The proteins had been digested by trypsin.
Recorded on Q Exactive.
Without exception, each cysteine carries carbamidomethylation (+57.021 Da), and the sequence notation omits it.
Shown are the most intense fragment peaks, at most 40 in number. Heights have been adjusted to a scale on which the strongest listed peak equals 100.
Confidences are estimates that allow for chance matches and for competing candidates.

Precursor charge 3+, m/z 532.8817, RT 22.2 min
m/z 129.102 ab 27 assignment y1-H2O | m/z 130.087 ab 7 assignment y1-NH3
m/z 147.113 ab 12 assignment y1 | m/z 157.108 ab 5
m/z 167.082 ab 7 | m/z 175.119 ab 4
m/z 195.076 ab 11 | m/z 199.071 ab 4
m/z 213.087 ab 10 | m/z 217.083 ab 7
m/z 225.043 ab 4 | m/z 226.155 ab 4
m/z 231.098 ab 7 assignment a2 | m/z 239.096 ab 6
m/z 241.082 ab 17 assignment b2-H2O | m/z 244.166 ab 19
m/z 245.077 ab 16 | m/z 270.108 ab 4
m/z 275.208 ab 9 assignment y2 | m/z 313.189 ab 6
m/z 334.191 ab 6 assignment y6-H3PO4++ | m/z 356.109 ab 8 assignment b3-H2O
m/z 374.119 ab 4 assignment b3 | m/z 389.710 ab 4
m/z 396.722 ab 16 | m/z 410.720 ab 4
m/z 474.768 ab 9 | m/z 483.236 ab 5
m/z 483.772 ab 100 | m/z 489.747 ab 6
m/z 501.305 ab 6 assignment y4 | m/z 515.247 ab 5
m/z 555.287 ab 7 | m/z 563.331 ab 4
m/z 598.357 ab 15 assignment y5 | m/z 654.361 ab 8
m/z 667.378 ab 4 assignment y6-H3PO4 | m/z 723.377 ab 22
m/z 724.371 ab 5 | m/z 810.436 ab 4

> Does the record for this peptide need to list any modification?
Yes. To be listed: phosphorylation on S8.

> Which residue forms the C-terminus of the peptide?
The residue is lysine (K).

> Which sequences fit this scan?
  EEDEEAES(ph)PPEKK (99%)

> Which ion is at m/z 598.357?
Peak at m/z 598.357, assigned y5: the last 5 residues (PPEKK), charge 1+.

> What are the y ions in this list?
y1, y2, y4 and y5.